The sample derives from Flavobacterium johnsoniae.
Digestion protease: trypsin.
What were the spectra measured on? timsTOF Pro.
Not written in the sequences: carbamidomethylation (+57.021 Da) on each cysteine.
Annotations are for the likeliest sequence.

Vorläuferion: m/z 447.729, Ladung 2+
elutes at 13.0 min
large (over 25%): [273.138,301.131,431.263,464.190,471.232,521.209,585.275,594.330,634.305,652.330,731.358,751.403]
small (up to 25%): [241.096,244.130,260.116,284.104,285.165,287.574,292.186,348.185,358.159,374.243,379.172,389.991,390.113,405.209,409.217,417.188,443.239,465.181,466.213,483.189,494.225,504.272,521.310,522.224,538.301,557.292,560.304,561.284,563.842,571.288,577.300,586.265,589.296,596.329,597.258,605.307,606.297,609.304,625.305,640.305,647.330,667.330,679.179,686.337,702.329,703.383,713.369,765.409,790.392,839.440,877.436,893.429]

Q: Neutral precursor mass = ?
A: It is 893.443 Da, since (m/z − 1.00728) × 2 gives that value.

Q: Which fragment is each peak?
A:
244.130,y2-NH3
273.138,a2
301.131,b2
374.243,y3
431.263,y4
464.190,b3
521.209,b4
577.300,y5-NH3
594.330,y5
634.305,b5

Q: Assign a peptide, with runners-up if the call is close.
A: {"YHYGINK": "90%"}

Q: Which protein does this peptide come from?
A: DUF4421 domain-containing protein (SAMN05444388_10692, A0A1M5PXP7), residues 186 to 192; it is shared, with other genes numbering 1.

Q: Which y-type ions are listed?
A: y3, y4 and y5.